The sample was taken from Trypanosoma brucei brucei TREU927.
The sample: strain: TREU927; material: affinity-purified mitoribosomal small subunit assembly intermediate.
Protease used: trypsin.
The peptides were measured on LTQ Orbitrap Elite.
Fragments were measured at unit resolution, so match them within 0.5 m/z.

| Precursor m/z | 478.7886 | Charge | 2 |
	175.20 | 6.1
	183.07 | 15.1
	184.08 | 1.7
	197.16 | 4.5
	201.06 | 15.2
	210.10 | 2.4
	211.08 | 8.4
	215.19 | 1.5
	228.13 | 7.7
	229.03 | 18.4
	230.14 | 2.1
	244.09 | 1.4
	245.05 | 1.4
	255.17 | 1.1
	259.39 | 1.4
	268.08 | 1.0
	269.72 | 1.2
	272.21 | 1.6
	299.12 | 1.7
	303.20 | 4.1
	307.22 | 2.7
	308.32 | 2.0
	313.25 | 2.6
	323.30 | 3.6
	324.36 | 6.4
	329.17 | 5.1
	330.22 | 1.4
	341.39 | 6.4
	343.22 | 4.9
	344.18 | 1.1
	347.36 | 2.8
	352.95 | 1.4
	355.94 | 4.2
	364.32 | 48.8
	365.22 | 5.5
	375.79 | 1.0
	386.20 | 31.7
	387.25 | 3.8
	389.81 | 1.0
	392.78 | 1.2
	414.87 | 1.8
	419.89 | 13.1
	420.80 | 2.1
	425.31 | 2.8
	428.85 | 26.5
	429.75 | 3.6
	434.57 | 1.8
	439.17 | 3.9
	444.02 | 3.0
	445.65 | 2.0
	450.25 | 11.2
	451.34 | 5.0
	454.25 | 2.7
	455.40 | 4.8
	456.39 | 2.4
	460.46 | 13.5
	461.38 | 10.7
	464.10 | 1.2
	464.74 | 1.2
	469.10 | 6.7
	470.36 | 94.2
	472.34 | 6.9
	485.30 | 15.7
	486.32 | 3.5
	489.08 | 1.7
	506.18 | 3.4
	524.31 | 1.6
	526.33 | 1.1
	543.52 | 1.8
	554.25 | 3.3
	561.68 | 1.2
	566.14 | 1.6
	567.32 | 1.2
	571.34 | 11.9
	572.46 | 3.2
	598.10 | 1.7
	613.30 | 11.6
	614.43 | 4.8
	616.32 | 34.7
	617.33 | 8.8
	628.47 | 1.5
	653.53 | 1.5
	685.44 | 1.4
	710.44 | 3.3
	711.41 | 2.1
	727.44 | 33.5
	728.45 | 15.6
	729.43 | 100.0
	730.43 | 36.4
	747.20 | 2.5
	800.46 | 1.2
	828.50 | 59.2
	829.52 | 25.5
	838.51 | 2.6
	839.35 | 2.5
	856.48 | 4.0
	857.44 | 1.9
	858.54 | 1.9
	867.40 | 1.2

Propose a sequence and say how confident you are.
#1 KVLMVGGPR | near certain, 99%

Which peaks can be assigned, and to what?
175.20 = y1 | 210.10 = b2-H2O | 211.08 = b2-NH3 | 228.13 = b2 | 313.25 = a3 | 323.30 = b3-H2O | 324.36 = b3-NH3 | 329.17 = y3 | 341.39 = b3 | 386.20 = y4 | 387.25 = y4 13C | 454.25 = b4-H2O | 472.34 = b4 | 485.30 = y5 | 486.32 = y5 13C | 554.25 = b5-NH3 | 571.34 = b5 | 572.46 = b5 13C | 616.32 = y6 | 617.33 = y6 13C | 729.43 = y7 | 730.43 = y7 13C | 828.50 = y8 | 829.52 = y8 13C

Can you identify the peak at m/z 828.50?
The ion y8 gives the peak at m/z 828.50; it corresponds to the last 8 residues (VLMVGGPR), charge 1+.

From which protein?
Large ribosomal subunit protein bL21m (Tb07.5F10.440, Q57UP4), residues 63 to 71.